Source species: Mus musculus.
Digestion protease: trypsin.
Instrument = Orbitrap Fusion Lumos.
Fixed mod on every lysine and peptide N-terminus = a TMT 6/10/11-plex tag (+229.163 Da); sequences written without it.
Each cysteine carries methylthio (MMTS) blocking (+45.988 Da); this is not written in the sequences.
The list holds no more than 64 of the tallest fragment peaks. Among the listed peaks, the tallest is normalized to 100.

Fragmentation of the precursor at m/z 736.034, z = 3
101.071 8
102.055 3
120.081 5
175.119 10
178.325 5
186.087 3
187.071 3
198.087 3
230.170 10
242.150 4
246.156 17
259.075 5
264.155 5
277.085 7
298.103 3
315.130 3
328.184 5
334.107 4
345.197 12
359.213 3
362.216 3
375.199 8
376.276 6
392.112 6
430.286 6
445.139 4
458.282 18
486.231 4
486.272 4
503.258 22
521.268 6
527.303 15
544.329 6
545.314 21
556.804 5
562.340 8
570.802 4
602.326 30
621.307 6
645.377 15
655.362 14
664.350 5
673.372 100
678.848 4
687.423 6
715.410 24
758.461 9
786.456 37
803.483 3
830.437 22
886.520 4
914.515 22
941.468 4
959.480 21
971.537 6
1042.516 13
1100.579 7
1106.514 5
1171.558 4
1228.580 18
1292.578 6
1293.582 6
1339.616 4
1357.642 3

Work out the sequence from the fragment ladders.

Charge 3+ and m/z 736.034 put the neutral mass of the precursor at 2205.080 Da.

Reading the y ions from the C-terminus, with water plus a proton (19.018) as the start:
y1 175.119: +156.101 = R
y2 246.156: +71.037 = A
y3 375.199: +129.043 = E
y4 503.258: +128.059 = Q
y5 602.326: +99.068 = V
y6 715.410: +113.084 = L/I
y7 830.437: +115.027 = D
y8 959.480: +129.043 = E
y9 1106.514: +147.034 = M(+15.99)
y 1292.578: +186.064 = maybe W, or A + D, or E + G; order not shown
Intact peptide (MH+) less the final y ion: 913.51 = an open gap

b ladder, read from the N-terminal end, beginning with a proton (1.007):
b1 345.197: +344.190 = D with the terminal +229.16
b2 458.282: +113.085 = L/I
b3 545.314: +87.032 = S
b4 673.372: +128.058 = Q
b5 786.456: +113.084 = L/I
b6 914.515: +128.059 = Q
b7 971.537: +57.022 = G
b8 1100.579: +129.042 = E

The matched peptide is DISQIQGEM(+15.99)EDIVQEAR, calculated mass 2205.079 Da. Caveat: nothing in these steps tells L from I.

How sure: 0.99
Identified fragments: b4+ (673.372) | b5+ (786.456) | y5+ (602.326) | y6+ (715.410) | y7+ (830.437) | y4+ (503.258) | b6+ (914.515) | b3+ (545.314) | y8+ (959.480) | b2+ (458.282) | y11-CH4SO+ (1228.580) | y2+ (246.156) | b3-H2O+ (527.303) | a4+ (645.377) | b4-H2O+ (655.362) | y9-CH4SO+ (1042.516) | b1+ (345.197) | y1+ (175.119) | whole tag (230.170) | a5+ (758.461) | y3+ (375.199) | imm. Q (101.071) | b8+ (1100.579) | internal EM(+15.99) (277.085) | internal M(+15.99)ED (392.112) | y11+ 13C (1293.582) | y11+ (1292.578) | a2+ (430.286) | b7+ (971.537) | y16+++ (621.307) | internal DIV (328.184) | y9+ (1106.514) | internal EM(+15.99)-H2O (259.075) | internal QI (242.150) | y10-CH4SO+ (1171.558) | internal GEM(+15.99) (334.107) | y8-H2O+ (941.468) | a6+ (886.520) | y4-NH3+ (486.231) | internal QG (186.087) | imm. E (102.055) | internal GE (187.071) | internal QGE (315.130)